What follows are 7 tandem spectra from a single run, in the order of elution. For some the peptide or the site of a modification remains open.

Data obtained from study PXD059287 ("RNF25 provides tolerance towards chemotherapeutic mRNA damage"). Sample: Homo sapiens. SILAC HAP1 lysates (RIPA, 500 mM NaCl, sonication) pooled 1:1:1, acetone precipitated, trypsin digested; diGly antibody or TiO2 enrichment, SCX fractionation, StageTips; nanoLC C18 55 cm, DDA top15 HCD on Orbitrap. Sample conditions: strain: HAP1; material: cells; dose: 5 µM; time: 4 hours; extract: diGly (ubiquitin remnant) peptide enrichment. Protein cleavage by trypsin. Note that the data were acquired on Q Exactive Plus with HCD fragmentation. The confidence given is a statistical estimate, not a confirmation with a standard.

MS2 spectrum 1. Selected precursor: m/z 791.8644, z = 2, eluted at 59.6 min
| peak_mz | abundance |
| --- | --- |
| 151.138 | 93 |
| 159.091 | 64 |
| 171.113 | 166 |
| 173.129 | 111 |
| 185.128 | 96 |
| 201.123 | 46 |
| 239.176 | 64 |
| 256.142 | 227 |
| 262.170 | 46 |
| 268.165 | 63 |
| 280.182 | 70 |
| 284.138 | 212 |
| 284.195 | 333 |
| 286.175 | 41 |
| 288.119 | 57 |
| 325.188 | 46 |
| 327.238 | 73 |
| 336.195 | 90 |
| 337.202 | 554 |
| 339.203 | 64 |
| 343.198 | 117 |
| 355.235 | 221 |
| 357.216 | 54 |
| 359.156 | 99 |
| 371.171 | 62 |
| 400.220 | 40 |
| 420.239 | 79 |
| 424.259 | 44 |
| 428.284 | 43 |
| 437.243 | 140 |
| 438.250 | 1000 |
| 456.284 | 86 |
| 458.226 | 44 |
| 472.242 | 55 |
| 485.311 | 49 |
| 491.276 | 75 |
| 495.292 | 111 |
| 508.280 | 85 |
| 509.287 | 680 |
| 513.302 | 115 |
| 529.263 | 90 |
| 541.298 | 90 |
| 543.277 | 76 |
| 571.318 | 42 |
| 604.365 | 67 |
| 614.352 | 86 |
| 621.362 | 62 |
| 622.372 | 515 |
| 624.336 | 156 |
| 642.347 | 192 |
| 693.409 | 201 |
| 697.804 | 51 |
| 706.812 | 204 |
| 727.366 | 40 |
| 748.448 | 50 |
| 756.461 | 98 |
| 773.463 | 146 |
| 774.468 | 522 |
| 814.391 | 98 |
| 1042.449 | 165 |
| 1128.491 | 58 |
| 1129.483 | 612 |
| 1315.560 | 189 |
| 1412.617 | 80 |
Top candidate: GLPWSC[+125.0477]SADEVQR[+10.0083]
Posterior probability: 90%
Peak assignments:
m/z 185.13: y1
m/z 541.30: y4
m/z 727.37: y6
m/z 814.39: y7
m/z 1129.48: y9
m/z 1315.56: y10
m/z 1412.62: y11
m/z 706.81: y11++
m/z 171.11: b2
m/z 268.17: b3
m/z 1042.45: b9
m/z 697.80: y11-H2O++
m/z 159.09: immonium W

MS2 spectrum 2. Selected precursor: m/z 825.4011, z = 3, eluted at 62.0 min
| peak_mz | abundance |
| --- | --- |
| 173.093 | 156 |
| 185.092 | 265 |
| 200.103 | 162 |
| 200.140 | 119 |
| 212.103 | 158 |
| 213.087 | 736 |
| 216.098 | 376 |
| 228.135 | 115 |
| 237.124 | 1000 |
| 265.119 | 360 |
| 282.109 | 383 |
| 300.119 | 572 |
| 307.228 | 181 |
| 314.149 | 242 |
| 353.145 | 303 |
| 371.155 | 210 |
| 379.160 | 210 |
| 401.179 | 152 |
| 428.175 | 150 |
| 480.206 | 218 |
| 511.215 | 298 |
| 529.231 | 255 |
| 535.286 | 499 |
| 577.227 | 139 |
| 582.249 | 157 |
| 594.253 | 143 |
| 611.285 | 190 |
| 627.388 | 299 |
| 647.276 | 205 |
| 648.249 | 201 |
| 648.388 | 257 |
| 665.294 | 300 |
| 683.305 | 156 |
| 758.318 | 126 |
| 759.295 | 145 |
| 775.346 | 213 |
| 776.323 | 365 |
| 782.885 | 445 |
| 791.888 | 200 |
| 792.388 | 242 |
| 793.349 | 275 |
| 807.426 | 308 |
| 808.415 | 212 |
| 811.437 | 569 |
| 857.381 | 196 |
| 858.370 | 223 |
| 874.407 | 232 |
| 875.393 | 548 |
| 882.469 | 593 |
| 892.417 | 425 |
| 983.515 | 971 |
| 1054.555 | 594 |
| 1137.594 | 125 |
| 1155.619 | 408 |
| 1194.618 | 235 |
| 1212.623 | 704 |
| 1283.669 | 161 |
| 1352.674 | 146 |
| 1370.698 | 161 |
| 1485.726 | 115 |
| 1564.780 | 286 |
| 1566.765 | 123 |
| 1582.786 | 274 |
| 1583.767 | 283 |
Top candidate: TYNTNAQVPDSAGTATAYLC[+125.0477]GVK[+4.0251]
Posterior probability: 90%
Peak assignments:
m/z 307.23: y3
m/z 535.29: y4
m/z 811.44: y6
m/z 882.47: y7
m/z 983.52: y8
m/z 1054.56: y9
m/z 1155.62: y10
m/z 1212.62: y11
m/z 1283.67: y12
m/z 1370.70: y13
m/z 1485.73: y14
m/z 1582.79: y15
m/z 791.89: y15++
m/z 265.12: b2
m/z 379.16: b3
m/z 480.21: b4
m/z 594.25: b5
m/z 665.29: b6
m/z 793.35: b7
m/z 892.42: b8
m/z 1137.59: y10-H2O
m/z 1194.62: y11-H2O
m/z 1352.67: y13-H2O
m/z 1564.78: y15-H2O
m/z 782.89: y15-H2O++
m/z 577.23: b5-NH3
m/z 647.28: b6-H2O
m/z 775.35: b7-H2O
m/z 776.32: b7-NH3
m/z 874.41: b8-H2O
m/z 875.39: b8-NH3
m/z 237.12: a2
m/z 173.09: internal TA
m/z 185.09: internal PD-CO
m/z 200.10: internal AQ
m/z 200.14: internal QV-CO
m/z 213.09: internal PD
m/z 216.10: internal NT
m/z 228.14: internal QV
m/z 282.11: internal PDS-H2O
m/z 300.12: internal PDS
m/z 314.15: internal NAQ
m/z 371.16: internal PDSA
m/z 401.18: internal NTNA
m/z 428.18: internal PDSAG
m/z 792.39: y15++ isotope

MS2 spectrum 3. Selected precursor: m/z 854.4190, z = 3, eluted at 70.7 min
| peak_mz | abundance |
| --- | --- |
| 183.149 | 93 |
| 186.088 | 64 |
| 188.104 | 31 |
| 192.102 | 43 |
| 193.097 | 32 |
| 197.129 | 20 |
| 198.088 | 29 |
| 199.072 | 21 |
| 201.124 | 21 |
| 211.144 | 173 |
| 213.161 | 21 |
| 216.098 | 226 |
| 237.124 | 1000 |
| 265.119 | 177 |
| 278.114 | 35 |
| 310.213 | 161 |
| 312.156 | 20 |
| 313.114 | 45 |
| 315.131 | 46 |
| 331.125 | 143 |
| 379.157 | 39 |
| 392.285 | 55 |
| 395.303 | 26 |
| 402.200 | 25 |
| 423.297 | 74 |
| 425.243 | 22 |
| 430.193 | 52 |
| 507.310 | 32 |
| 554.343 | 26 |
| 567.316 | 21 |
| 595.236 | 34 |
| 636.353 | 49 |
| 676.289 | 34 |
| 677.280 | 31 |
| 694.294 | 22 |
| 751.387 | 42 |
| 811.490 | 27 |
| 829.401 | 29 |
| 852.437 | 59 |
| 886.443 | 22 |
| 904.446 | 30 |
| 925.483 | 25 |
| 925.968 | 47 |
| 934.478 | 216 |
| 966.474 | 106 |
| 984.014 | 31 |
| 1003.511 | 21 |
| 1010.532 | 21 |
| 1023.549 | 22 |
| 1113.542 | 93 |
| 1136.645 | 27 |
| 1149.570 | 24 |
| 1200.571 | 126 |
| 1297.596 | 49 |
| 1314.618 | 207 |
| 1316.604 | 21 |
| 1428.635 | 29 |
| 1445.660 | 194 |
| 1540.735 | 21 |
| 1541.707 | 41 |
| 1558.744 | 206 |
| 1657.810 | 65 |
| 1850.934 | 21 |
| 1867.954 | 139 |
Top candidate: TYNTDVPLVLMNSFNTDEDTK(+8)K(+8)
Posterior probability: 99%
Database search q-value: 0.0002
Peak assignments:
m/z 392.29: y3
m/z 507.31: y4
m/z 636.35: y5
m/z 751.39: y6
m/z 852.44: y7
m/z 966.47: y8
m/z 1113.54: y9
m/z 1200.57: y10
m/z 1314.62: y11
m/z 1445.66: y12
m/z 1558.74: y13
m/z 1657.81: y14
m/z 829.40: y14++
m/z 1867.95: y16
m/z 934.48: y16++
m/z 984.01: y17++
m/z 265.12: b2
m/z 379.16: b3
m/z 595.24: b5
m/z 904.45: b8
m/z 1003.51: b9
m/z 1297.60: y11-NH3
m/z 1428.64: y12-NH3
m/z 1540.74: y13-H2O
m/z 1541.71: y13-NH3
m/z 1850.93: y16-NH3
m/z 925.48: y16-H2O++
m/z 925.97: y16-NH3++
m/z 676.29: b6-H2O
m/z 677.28: b6-NH3
m/z 886.44: b8-H2O
m/z 237.12: a2
m/z 183.15: internal PL-CO
m/z 188.10: internal NT-CO
m/z 197.13: internal VP
m/z 198.09: internal NT-H2O
m/z 211.14: internal PL
m/z 213.16: internal LV
m/z 216.10: internal NT
m/z 278.11: internal YN
m/z 310.21: internal VPL
m/z 312.16: internal DVP
m/z 313.11: internal NTD-H2O
m/z 331.13: internal NTD
m/z 423.30: internal PLVL
m/z 425.24: internal DVPL
m/z 430.19: internal NTDV

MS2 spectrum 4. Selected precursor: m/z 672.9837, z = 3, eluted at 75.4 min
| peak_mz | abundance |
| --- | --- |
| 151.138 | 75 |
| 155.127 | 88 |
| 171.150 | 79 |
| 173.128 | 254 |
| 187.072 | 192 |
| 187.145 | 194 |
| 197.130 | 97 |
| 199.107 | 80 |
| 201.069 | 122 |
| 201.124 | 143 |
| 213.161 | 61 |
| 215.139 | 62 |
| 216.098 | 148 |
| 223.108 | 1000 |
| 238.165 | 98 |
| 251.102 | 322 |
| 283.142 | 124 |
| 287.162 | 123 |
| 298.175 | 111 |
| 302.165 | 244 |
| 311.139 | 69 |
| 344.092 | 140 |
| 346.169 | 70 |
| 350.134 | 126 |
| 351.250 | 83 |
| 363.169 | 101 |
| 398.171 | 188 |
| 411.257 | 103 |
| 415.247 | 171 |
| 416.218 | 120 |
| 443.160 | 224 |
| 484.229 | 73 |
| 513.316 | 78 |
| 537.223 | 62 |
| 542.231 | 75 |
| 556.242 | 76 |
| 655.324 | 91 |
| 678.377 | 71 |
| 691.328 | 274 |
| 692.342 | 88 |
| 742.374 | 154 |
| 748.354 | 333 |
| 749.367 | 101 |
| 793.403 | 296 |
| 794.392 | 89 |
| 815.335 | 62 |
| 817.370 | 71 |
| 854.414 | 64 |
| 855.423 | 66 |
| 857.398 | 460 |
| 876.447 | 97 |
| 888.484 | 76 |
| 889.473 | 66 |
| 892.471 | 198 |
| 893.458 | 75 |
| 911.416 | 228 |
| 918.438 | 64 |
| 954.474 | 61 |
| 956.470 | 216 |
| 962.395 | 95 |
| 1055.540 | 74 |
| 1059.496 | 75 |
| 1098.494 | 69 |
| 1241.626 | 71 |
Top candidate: SYFSQYGEVVDC[+125.0477]VIM[+15.9949]K[+8.0142]
Posterior probability: 90%
Peak assignments:
m/z 155.13: y1
m/z 302.17: y2
m/z 415.25: y3
m/z 742.37: y5
m/z 857.40: y6
m/z 956.47: y7
m/z 1055.54: y8
m/z 251.10: b2
m/z 398.17: b3
m/z 962.40: b8
m/z 238.17: y2-CH4SO
m/z 351.25: y3-CH4SO
m/z 678.38: y5-CH4SO
m/z 793.40: y6-CH4SO
m/z 892.47: y7-CH4SO
m/z 815.34: b7-H2O
m/z 223.11: a2
m/z 350.13: internal YGE
m/z 363.17: internal FSQ
m/z 443.16: internal VDC[+125.0477]
m/z 542.23: internal VVDC[+125.0477]
m/z 556.24: internal DC[+125.0477]VI

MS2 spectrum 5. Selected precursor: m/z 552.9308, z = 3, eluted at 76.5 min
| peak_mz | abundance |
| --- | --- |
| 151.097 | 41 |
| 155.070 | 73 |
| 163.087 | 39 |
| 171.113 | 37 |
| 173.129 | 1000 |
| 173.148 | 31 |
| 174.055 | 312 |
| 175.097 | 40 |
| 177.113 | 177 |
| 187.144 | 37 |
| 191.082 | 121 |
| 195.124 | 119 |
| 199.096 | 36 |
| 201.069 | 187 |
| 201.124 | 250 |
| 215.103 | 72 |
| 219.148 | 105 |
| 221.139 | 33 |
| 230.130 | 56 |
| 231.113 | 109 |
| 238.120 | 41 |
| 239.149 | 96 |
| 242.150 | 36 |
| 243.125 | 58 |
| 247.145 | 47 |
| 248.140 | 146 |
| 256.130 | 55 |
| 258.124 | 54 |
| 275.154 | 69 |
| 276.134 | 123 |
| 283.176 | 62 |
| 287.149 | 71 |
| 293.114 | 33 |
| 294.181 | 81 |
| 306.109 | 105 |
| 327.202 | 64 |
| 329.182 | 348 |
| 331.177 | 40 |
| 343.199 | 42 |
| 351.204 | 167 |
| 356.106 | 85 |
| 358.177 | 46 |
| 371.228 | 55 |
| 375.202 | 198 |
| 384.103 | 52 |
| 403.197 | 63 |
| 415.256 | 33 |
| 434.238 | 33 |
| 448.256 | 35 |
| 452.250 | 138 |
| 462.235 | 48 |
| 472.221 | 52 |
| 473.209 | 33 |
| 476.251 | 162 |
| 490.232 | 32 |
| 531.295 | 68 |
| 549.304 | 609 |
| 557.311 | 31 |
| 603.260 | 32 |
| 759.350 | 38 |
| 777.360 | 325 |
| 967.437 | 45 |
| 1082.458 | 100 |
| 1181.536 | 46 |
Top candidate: SIQFVDW[+3.9949]C[+125.0477]PTGFK
Posterior probability: 40%
Not ruled out: another sequence or form - 60%
Peak assignments:
m/z 294.18: y2
m/z 351.20: y3
m/z 452.25: y4
m/z 549.30: y5
m/z 275.15: y5++
m/z 777.36: y6
m/z 967.44: y7
m/z 1082.46: y8
m/z 1181.54: y9
m/z 201.12: b2
m/z 329.18: b3
m/z 476.25: b4
m/z 434.24: y4-H2O
m/z 531.30: y5-H2O
m/z 759.35: y6-H2O
m/z 557.31: b5-H2O
m/z 173.13: a2
m/z 448.26: a4
m/z 215.10: internal VD
m/z 219.15: internal FV-CO
m/z 238.12: internal PTG-H2O
m/z 242.15: internal IQ
m/z 247.15: internal FV
m/z 248.14: internal QF-CO
m/z 256.13: internal PTG
m/z 276.13: internal QF
m/z 306.11: internal DW[+3.9949]
m/z 375.20: internal QFV
m/z 403.20: internal PTGF
m/z 490.23: internal QFVD

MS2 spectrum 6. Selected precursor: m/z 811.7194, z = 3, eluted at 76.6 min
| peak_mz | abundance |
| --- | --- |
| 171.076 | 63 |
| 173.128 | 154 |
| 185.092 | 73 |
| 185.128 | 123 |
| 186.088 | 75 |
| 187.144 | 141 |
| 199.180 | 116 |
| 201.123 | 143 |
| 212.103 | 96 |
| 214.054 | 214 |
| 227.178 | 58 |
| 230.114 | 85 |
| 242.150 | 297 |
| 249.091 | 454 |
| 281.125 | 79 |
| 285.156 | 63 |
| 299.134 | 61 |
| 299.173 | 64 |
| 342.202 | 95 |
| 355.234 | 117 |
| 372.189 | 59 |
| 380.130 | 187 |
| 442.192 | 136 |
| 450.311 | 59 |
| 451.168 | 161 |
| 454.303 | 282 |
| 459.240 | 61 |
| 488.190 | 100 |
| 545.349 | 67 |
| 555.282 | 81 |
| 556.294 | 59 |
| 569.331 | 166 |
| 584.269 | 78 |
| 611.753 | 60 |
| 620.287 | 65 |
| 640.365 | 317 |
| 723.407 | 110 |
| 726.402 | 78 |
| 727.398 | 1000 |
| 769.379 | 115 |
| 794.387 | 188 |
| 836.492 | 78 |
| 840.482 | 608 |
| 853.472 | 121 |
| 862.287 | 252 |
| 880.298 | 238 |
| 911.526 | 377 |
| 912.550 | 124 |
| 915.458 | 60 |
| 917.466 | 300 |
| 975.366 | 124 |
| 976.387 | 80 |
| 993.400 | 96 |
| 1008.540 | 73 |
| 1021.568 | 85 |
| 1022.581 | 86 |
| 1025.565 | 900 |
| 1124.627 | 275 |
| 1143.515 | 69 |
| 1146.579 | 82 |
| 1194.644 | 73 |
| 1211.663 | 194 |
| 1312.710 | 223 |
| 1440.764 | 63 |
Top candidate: TM[+15.9949]MAC[+125.0477]GGSIQTSVNALSADVLGR[+10.0083]
Posterior probability: 85%
Not ruled out: another sequence or form - 15%
Peak assignments:
m/z 185.13: y1
m/z 242.15: y2
m/z 355.23: y3
m/z 454.30: y4
m/z 569.33: y5
m/z 640.37: y6
m/z 727.40: y7
m/z 840.48: y8
m/z 911.53: y9
m/z 1025.57: y10
m/z 1124.63: y11
m/z 1211.66: y12
m/z 1312.71: y13
m/z 1440.76: y14
m/z 249.09: b2
m/z 380.13: b3
m/z 451.17: b4
m/z 880.30: b8
m/z 1008.54: y10-NH3
m/z 1194.64: y12-NH3
m/z 185.09: b2-CH4SO
m/z 862.29: b8-H2O
m/z 975.37: b9-H2O
m/z 173.13: internal SI-CO
m/z 186.09: internal NA
m/z 201.12: internal SI
m/z 212.10: internal QT-H2O
m/z 230.11: internal QT
m/z 285.16: internal VNA
m/z 299.17: internal NAL
m/z 372.19: internal SVNA

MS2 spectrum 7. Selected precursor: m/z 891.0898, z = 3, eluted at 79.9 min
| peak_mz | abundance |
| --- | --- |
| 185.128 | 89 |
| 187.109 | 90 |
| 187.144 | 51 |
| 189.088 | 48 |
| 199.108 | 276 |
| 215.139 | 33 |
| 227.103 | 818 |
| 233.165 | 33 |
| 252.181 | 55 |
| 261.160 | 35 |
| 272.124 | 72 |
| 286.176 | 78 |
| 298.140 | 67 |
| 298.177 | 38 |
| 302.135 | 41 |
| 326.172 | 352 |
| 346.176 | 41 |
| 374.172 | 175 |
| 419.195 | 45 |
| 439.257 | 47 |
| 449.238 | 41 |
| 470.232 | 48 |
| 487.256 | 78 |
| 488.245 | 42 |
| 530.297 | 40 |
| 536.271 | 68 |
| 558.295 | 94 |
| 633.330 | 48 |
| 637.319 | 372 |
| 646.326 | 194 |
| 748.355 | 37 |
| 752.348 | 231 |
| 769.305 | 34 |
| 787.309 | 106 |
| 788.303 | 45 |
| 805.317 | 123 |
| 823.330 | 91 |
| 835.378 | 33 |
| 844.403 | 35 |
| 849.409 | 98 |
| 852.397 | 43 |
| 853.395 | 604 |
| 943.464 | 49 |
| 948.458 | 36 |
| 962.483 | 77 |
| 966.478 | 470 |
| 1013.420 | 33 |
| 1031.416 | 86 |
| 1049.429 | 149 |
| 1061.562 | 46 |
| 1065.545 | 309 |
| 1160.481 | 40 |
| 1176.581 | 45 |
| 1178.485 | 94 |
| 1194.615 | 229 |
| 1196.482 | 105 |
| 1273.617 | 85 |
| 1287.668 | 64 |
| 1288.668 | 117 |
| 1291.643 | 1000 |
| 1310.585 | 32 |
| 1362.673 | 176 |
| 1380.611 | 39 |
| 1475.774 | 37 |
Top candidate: TSTFC[+125.0477]GTPEFLAPEVLTDTSYTR[+10.0083]
Posterior probability: 90%
Peak assignments:
m/z 185.13: y1
m/z 286.18: y2
m/z 449.24: y3
m/z 536.27: y4
m/z 637.32: y5
m/z 752.35: y6
m/z 853.40: y7
m/z 966.48: y8
m/z 1065.55: y9
m/z 1291.64: y11
m/z 646.33: y11++
m/z 1362.67: y12
m/z 1475.77: y13
m/z 189.09: b2
m/z 823.33: b7
m/z 1049.43: b9
m/z 1196.48: b10
m/z 1380.61: b12
m/z 835.38: y7-H2O
m/z 948.46: y8-H2O
m/z 1176.58: y10-H2O
m/z 272.12: b3-H2O
m/z 419.20: b4-H2O
m/z 805.32: b7-H2O
m/z 1031.42: b9-H2O
m/z 1178.49: b10-H2O
m/z 187.14: internal LT-CO
m/z 199.11: internal TP
m/z 215.14: internal LT
m/z 227.10: internal PE
m/z 233.17: internal FL-CO
m/z 261.16: internal FL
m/z 298.14: internal APE
m/z 326.17: internal PEV
m/z 374.17: internal PEF
m/z 439.26: internal PEVL
m/z 487.26: internal PEFL
m/z 558.30: internal PEFLA